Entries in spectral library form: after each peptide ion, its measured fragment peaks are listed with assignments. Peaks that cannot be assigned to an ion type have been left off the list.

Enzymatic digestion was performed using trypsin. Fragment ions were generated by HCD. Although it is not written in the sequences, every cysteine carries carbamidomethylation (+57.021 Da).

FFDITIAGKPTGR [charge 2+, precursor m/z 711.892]
<peaks>
120.08(100) (F immonium)
175.12(12) (y1)
267.15(30) (a2)
295.15(17) (b2)
410.17(49) (b3)
430.24(27) (y4)
615.36(30) (y6)
686.39(49) (y7)
799.48(30) (y8)
900.53(47) (y9)
</peaks>
How sure: 0.99

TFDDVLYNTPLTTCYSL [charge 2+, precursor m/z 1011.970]
<peaks>
183.15(21) (int PL-CO)
211.15(20) (int PL)
216.10(18) (int NT)
219.13(42) (y2)
221.13(70) (a2)
223.11(17) (int YS-CO)
249.12(53) (b2)
251.10(30) (int YS)
262.09(36) (int TC)
294.18(36) (int TPL-H2O)
296.11(38) (int CY-CO)
312.19(32) (int TPL)
324.10(29) (int CY)
330.13(30) (int DDV)
364.15(30) (b3)
378.13(28) (int FDD)
411.13(24) (int CYS)
413.24(17) (int TPLT)
461.17(35) (b4-H2O)
479.18(75) (b4)
542.23(29) (y4)
550.25(33) (a5)
560.24(51) (b5-H2O)
573.27(18) (int PLTTC)
578.25(48) (b5)
673.32(45) (b6-H2O)
691.33(32) (b6)
736.33(17) (int PLTTCY)
836.39(18) (b7-H2O)
837.39(19) (b7-H2O isotope)
854.39(22) (b7)
954.46(100) (y8)
1055.51(20) (y9)
1069.49(30) (b9)
</peaks>
How sure: 0.99

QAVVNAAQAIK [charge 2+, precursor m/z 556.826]
<peaks>
84.05(44) (Q-NH3 immonium)
84.08(48) (K-NH3 immonium)
86.10(100) (L/I immonium)
101.07(47) (a1)
129.10(48) (y1-H2O)
130.09(42) (y1-NH3)
147.11(82) (y1)
172.11(67) (a2)
182.09(69) (b2-H2O)
200.10(80) (b2)
260.20(34) (y2)
271.14(22) (int AAQ)
281.16(36) (b3-H2O)
282.14(39) (b3-NH3)
299.17(45) (b3)
331.23(30) (y3)
530.33(26) (y5)
547.82(54) (precursor-H2O²⁺)
601.37(38) (y6)
715.41(94) (y7)
764.41(23) (b8-H2O)
814.48(60) (y8)
913.55(40) (y9)
</peaks>
How sure: 0.99

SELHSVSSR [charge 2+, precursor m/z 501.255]
<peaks>
86.10(90) (L/I immonium)
110.07(99) (H immonium)
112.09(10) (R-NH3 immonium)
175.12(33) (y1)
189.09(29) (a2)
217.08(47) (b2)
225.10(10) (int HS)
243.13(12) (int EL)
251.15(10) (int LH)
327.67(21) (y6-H2O²⁺)
336.68(39) (y6²⁺)
349.18(10) (y3)
384.21(9) (y7-H2O²⁺)
393.22(23) (y7²⁺)
448.25(21) (y4)
467.22(11) (b4)
492.25(19) (precursor-H2O²⁺)
535.29(100) (y5)
672.34(35) (y6)
785.43(10) (y7)
</peaks>
How sure: 0.99

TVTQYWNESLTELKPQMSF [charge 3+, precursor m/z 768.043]
<peaks>
159.09(31) (W immonium)
166.09(50) (y1)
173.13(100) (a2)
197.13(13) (int LT-H2O)
201.12(51) (b2)
212.10(11) (int TQ-H2O)
215.14(15) (int LT)
226.12(56) (int PQ)
230.11(38) (int TQ)
231.10(11) (int TE)
242.19(10) (int LK)
244.09(15) (int NE)
253.12(46) (y2)
284.16(11) (b3-H2O)
357.16(22) (int PQM)
393.18(14) (int TQY)
430.23(16) (b4)
444.19(21) (int PQMS)
485.25(14) (int KPQM)
593.30(15) (b5)
609.27(83) (y5)
737.37(29) (y6)
761.36(13) (b6-H2O)
850.45(21) (y7)
1004.44(10) (b8-H2O)
1022.46(11) (b8)
1080.55(28) (y9)
1091.48(10) (b9-H2O)
</peaks>
How sure: 0.99